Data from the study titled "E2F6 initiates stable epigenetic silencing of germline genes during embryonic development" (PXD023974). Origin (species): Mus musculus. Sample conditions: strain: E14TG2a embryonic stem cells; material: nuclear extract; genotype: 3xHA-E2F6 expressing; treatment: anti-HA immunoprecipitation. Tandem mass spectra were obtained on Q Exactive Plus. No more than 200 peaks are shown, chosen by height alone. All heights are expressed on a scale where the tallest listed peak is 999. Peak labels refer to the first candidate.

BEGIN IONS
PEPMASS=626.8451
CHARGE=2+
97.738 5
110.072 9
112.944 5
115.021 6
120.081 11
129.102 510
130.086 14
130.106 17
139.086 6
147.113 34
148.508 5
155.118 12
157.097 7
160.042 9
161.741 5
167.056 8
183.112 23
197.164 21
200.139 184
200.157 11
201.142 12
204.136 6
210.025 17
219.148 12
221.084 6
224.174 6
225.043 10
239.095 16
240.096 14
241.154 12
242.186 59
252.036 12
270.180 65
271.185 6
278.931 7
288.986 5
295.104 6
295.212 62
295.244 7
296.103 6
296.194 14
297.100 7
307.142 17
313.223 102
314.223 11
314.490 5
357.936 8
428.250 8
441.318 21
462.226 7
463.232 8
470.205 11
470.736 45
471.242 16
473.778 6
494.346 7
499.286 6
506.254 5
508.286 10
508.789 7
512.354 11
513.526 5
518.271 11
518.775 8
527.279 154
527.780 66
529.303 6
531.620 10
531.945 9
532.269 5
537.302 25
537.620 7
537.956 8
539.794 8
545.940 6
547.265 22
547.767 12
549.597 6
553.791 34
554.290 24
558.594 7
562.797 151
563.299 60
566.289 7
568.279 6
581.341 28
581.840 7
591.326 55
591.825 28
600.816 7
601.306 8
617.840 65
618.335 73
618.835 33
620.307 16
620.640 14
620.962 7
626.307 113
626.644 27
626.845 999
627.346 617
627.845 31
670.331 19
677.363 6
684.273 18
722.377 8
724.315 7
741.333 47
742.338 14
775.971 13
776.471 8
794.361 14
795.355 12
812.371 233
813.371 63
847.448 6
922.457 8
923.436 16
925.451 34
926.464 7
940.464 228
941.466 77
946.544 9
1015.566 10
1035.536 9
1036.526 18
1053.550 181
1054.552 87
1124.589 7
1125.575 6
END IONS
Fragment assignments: 129.102 (y1-H2O), 130.086 (y1-NH3), 130.106 (y1-H2O isotope), 147.113 (y1), 183.112 (b2-NH3), 200.139 (b2), 201.142 (b2 isotope), 242.186 (int. KL), 295.212 (b3-H2O), 296.194 (b3-NH3), 307.142 (y2), 313.223 (b3), 314.223 (b3 isotope), 428.250 (int. LKAD), 441.318 (b4), 462.226 (y7-NH3^2), 470.205 (y3), 470.736 (y7^2), 471.242 (y7^2 isotope), 473.778 (b8^2), 494.346 (b5-H2O), 512.354 (b5), 518.271 (y8-H2O^2), 518.775 (y8-H2O^2 isotope), 527.279 (y8^2), 527.780 (y8^2 isotope), 553.791 (b9^2), 554.290 (b9^2 isotope), 591.326 (y9^2), 591.825 (y9^2 isotope), 617.840 (prec-H2O^2), 618.335 (prec-NH3^2), 618.835 (prec-NH3^2 isotope), 626.845 (prec^2), 627.346 (prec^2 isotope), 627.845 (prec^2 2nd isotope), 741.333 (y5), 742.338 (y5 isotope), 794.361 (y6-H2O), 795.355 (y6-H2O isotope), 812.371 (y6), 813.371 (y6 isotope), 922.457 (y7-H2O), 923.436 (y7-NH3), 940.464 (y7), 941.466 (y7 isotope), 946.544 (b8), 1035.536 (y8-H2O), 1036.526 (y8-NH3), 1053.550 (y8), 1054.552 (y8 isotope)
Putative peptide: AKLKADRYC[+57.0215]K
Estimated confidence: 0.99
Elemental formula: C54H93N17O15S
Bonds covered: 8 of 9
Observed mass: 1251.676 Da
Residues the ladder does not order: D6-R7